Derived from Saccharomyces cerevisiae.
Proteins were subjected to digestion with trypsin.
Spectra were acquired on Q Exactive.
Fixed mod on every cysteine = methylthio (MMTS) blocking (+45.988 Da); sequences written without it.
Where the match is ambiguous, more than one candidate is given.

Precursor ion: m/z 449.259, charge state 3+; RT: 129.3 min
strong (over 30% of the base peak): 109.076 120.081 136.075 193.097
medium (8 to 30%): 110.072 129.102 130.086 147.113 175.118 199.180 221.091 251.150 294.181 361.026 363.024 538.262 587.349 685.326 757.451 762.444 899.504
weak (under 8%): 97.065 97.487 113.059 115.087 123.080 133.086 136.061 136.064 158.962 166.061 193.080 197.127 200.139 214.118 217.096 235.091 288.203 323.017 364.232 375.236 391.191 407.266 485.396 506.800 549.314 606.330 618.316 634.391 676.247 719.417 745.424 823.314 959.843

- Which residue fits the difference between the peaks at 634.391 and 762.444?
  The spacing of 128.053 matches glutamine (Q), whose residue mass is 128.059.

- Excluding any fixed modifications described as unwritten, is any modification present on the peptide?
  No, there is none to report.

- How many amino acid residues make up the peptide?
  11 residues.

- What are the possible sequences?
  GYILHQLNLFK
Confidence: very high, 99%

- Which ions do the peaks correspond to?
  {"110.07": "H immonium", "120.08": "F immonium", "129.10": "y1-H2O", "130.09": "y1-NH3", "136.08": "Y immonium", "147.11": "y1", "193.10": "a2", "221.09": "b2", "251.15": "internal-LH", "294.18": "y2", "364.23": "internal-ILH", "407.27": "y3", "506.80": "y8++", "634.39": "y5", "745.42": "y6-NH3", "762.44": "y6", "899.50": "y7"}

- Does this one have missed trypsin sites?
  None were missed.

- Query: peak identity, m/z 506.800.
  You are looking at y8++ at m/z 506.800, which corresponds to the last 8 residues (LHQLNLFK), charge 2+.

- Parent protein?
  Centromere DNA-binding protein complex CBF3 subunit A (CBF2, P32504), residues 615 to 625.

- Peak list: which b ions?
  b2.